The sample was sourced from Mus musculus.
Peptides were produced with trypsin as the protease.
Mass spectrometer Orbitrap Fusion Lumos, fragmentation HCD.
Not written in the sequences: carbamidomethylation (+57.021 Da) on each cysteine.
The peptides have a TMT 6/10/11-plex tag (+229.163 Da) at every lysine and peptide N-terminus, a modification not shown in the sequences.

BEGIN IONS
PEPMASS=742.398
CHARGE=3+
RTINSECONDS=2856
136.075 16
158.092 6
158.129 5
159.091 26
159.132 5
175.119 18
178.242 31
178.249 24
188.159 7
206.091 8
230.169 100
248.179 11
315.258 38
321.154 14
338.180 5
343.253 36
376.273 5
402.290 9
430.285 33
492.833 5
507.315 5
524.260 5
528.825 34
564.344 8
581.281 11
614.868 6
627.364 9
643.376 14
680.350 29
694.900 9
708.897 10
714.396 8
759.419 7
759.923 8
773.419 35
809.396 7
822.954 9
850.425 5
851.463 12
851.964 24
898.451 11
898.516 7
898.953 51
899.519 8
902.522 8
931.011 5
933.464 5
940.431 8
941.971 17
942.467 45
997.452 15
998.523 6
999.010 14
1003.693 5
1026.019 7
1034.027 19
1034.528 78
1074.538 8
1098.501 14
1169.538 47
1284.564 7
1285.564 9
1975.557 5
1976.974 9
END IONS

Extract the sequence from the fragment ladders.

For the precursor at m/z 742.398 in charge state 3+, the neutral mass is 2224.172 Da.

y series, read from the C-terminus, beginning at water plus a proton (19.018):
y1 175.119: +156.101 = R
y2 338.180: +163.061 = Y
y3 524.260: +186.080 = W
y4 581.281: +57.021 = G
y5 680.350: +99.069 = V
y6 809.396: +129.046 = E
y7 940.431: +131.035 = M
y8 997.452: +57.021 = G
y9 1098.501: +101.049 = T
y10 1169.538: +71.037 = A
y11 1284.564: +115.026 = a gap consistent with D
Subtracting the last y ion from MH+: 940.62 = a gap, left open

With a proton (1.007) as the starting point, the b ladder from the N-terminus reads:
b1 343.253: +342.246 = L/I with the terminal +229.16
b2 430.285: +87.032 = S

The complement of y 1284.564 lies 511.34 from b 430.285: a gap, left open

Reading, N- to C-terminus: LS(511.34 Da)(115.026 Da)ATGMEVGWYR (unresolved stretches are given as masses). I and L are not distinguished.

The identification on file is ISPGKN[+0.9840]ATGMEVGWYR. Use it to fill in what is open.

511.34 = PGK[+229.1629] (calculated 511.332)
115.026 = N[+0.9840] (calculated 115.027)
Calculated mass 2224.172 Da; observed 2224.172 Da.

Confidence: firm
Fragment matches: 136.075 = Imm-Y, 158.092 = y1-17, 159.091 = Imm-W, 175.119 = y1, 230.169 = intact tag, 315.258 = a1, 321.154 = y2-17, 338.180 = y2, 343.253 = b1, 402.290 = a2, 430.285 = b2, 524.260 = y3, 528.825 = b6^2, 564.344 = b7^2, 581.281 = y4, 614.868 = b8^2, 627.364 = internal PGKN[+0.9840], 643.376 = b9^2, 680.350 = y5, 708.897 = b10^2, 773.419 = b11^2, 809.396 = y6, 822.954 = b12^2, 851.463 = b13^2, 851.964 = b13^2 iso1, 898.451 = y14^2, 940.431 = y7, 941.971 = y15^2, 997.452 = y8, 1098.501 = y9, 1169.538 = y10, 1284.564 = y11, 1285.564 = y11 iso1